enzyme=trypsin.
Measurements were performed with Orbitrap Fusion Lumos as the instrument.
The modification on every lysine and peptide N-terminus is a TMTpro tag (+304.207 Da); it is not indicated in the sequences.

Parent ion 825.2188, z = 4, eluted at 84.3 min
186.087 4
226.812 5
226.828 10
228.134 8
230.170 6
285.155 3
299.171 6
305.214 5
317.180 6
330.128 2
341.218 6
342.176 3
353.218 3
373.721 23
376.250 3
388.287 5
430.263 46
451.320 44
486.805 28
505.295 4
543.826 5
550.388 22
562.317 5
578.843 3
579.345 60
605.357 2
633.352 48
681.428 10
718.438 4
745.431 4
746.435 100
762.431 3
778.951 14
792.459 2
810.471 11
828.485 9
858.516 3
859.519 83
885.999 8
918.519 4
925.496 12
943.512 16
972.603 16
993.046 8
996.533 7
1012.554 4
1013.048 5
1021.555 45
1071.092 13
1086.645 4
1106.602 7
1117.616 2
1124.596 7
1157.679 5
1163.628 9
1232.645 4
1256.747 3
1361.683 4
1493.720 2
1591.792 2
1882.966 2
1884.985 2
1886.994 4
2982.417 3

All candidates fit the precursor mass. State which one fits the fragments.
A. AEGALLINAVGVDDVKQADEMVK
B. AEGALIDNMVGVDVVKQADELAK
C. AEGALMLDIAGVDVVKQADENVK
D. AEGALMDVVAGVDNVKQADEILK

A fits best. Matched b and y fragment ions: 27 for A, 7 for B, 7 for C and 6 for D.

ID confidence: very high
Fragment matches: 186.087 [NA internal]; 228.134 [IN internal]; 285.155 [NAV internal]; 299.171 [INA internal]; 305.214 [tag ion]; 330.128 [VDD internal]; 341.218 [y3^2]; 342.176 [NAVG internal]; 376.250 [b1]; 451.320 [y1]; 505.295 [b2]; 550.388 [y2]; 562.317 [b3]; 605.357 [a4]; 633.352 [b4]; 681.428 [y3]; 718.438 [a5]; 746.435 [b5]; 762.431 [DDVK internal]; 778.951 [y8^2]; 792.459 [y4-H2O]; 810.471 [y4]; 828.485 [y9^2]; 859.519 [b6]; 885.999 [y10^2]; 925.496 [y5]; 943.512 [y11^2]; 972.603 [b7]; 993.046 [y12^2]; 996.533 [y6]; 1012.554 [y13-H2O^2]; 1013.048 [y13-NH3^2]; 1021.555 [y13^2]; 1071.092 [y14^2]; 1086.645 [b8]; 1106.602 [y15^2]; 1124.596 [y7]; 1157.679 [b9]; 1163.628 [y16^2]; 1256.747 [b10]